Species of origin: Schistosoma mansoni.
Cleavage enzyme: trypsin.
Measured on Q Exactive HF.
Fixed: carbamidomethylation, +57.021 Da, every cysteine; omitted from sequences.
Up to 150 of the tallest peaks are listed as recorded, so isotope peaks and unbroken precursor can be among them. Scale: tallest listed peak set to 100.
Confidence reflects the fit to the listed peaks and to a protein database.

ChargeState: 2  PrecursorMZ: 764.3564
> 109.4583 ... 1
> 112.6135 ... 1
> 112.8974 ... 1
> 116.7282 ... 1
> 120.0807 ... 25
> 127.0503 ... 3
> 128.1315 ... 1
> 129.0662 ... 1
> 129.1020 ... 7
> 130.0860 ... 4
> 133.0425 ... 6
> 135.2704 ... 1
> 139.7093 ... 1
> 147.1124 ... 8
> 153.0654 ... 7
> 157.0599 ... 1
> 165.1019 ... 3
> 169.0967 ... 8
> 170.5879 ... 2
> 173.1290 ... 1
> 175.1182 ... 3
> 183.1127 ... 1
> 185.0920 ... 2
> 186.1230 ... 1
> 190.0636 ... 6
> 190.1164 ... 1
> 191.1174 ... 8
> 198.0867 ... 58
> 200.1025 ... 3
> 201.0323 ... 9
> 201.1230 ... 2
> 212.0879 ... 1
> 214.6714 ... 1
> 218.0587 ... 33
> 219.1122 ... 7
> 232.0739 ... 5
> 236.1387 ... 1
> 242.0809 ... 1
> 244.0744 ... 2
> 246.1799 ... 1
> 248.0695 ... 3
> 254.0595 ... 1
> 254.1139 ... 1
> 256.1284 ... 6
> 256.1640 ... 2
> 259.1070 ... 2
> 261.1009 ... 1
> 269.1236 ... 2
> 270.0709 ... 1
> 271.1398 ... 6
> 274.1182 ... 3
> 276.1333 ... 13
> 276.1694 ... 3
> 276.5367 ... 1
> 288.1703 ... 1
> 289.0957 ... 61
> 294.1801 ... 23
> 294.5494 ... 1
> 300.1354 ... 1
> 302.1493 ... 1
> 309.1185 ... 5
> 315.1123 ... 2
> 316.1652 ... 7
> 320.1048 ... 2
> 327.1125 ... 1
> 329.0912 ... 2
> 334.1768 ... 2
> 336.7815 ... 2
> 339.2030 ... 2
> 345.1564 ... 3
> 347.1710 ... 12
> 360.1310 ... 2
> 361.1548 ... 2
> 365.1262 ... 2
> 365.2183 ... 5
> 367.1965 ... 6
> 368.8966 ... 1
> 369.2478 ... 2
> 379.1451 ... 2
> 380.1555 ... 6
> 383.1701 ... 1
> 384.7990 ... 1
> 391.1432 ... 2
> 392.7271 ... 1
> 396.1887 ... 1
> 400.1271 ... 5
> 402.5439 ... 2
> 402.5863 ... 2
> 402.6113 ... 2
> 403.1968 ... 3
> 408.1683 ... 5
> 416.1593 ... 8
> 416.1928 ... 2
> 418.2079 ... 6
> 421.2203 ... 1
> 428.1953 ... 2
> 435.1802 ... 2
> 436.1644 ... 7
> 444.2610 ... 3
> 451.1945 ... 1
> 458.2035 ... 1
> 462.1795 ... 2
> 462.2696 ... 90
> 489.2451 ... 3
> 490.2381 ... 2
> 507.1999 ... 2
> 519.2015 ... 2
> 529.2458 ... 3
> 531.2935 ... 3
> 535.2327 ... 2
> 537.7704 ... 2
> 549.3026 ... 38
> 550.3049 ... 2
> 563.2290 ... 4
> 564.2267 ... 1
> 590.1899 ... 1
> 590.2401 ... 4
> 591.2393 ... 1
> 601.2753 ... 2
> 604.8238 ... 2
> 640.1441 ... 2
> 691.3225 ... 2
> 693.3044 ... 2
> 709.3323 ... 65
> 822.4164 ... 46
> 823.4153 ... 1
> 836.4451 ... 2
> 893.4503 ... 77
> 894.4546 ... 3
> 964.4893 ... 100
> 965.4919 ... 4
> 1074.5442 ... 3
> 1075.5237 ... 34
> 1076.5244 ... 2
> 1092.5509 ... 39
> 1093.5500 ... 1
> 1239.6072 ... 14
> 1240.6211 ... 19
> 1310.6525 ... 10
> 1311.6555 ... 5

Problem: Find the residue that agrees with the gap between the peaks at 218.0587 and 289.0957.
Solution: Measured gap 71.0370 versus residue mass 71.0371: a match to alanine (A).

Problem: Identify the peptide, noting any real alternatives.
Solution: GCAFQAAICSPAFK, probability 0.99

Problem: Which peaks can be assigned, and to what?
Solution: 120.0807 = Imm-F, 129.1020 = y1-H2O, 130.0860 = y1-NH3, 133.0425 = Imm-C(cam), 147.1124 = y1, 169.0967 = int PA, 185.0920 = int SP, 190.0636 = a2, 191.1174 = int AF-CO, 200.1025 = int QA, 218.0587 = b2, 219.1122 = int AF, 232.0739 = int CA, 248.0695 = int CS, 256.1284 = int SPA, 256.1640 = int AAI, 261.1009 = a3, 271.1398 = int QAA, 276.1333 = int FQ, 276.1694 = y2-H2O, 289.0957 = b3, 294.1801 = y2, 316.1652 = int PAF, 345.1564 = int AIC, 347.1710 = int AFQ, 361.1548 = int ICS, 365.2183 = y3, 379.1451 = int CAF, 403.1968 = y7-NH3^2, 408.1683 = a4, 416.1593 = int CSPA, 416.1928 = int AAIC, 418.2079 = int AFQA, 436.1644 = b4, 444.2610 = y4-H2O, 458.2035 = int ICSP, 462.2696 = y4, 507.1999 = int CAFQ, 531.2935 = y5-H2O, 537.7704 = y10-H2O^2, 549.3026 = y5, 550.3049 = y5 isotope, 691.3225 = y6-H2O, 709.3323 = y6, 822.4164 = y7, 823.4153 = y7 isotope, 893.4503 = y8, 894.4546 = y8 isotope, 964.4893 = y9, 965.4919 = y9 isotope, 1074.5442 = y10-H2O, 1075.5237 = y10-NH3, 1076.5244 = y10-NH3 isotope, 1092.5509 = y10, 1093.5500 = y10 isotope, 1239.6072 = y11, 1240.6211 = y11 isotope, 1310.6525 = y12, 1311.6555 = y12 isotope

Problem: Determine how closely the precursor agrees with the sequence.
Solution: With a calculated m/z of 764.3578, the error comes to -1.8 ppm.

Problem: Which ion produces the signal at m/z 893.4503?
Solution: m/z: 893.4503 | Ion: y8 | Description: the last 8 residues (AICSPAFK), charge 1+

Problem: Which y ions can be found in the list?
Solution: y1, y2, y3, y4, y5, y6, y7, y8, y9, y10, y11 and y12.

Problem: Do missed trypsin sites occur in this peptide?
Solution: Zero missed sites.